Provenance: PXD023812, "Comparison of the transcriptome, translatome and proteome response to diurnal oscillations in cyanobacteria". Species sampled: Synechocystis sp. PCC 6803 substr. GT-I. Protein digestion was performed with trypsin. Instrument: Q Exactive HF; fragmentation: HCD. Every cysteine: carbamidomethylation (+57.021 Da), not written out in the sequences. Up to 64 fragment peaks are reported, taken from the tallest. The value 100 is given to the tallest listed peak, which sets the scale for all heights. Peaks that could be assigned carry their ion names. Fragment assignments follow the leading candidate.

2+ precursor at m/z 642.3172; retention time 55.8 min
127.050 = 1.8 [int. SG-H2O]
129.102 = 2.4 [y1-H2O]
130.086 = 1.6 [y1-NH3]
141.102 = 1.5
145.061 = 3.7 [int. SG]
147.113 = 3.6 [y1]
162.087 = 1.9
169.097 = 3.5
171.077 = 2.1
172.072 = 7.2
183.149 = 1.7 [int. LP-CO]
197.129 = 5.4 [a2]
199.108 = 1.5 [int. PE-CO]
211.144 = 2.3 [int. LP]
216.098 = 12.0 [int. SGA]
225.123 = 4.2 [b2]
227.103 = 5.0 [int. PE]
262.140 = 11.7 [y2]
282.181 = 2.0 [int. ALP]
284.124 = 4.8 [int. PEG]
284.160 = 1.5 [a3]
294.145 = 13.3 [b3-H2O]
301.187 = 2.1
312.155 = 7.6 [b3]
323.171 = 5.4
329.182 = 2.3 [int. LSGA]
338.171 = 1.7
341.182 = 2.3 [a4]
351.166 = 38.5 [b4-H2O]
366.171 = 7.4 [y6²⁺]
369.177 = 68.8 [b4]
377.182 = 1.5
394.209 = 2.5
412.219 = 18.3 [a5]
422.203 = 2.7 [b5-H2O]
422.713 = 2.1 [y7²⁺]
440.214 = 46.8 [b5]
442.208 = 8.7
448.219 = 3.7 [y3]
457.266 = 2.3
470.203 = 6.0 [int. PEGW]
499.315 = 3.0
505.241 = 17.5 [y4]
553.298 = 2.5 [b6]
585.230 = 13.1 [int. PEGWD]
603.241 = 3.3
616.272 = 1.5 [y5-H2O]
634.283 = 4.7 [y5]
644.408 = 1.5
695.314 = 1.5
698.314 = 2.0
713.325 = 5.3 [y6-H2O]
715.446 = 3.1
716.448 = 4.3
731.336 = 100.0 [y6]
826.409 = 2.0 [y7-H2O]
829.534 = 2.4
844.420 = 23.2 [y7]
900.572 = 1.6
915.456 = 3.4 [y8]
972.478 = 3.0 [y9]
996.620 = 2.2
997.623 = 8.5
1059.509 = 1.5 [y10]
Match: (pyro)-QLSGALPEGWDK - 99%
PTMs: cyclisation to pyroglutamate on the N-terminus
Chemical formula: C58H86N14O19
Precursor mass error: +0.4 ppm
Matched intensity: 86%
Backbone bonds with an ion: 10 of 11
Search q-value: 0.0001
Organism: Synechocystis sp.
Precursor neutral mass: 1282.620 Da
Residues the ladder does not order: Q1-L2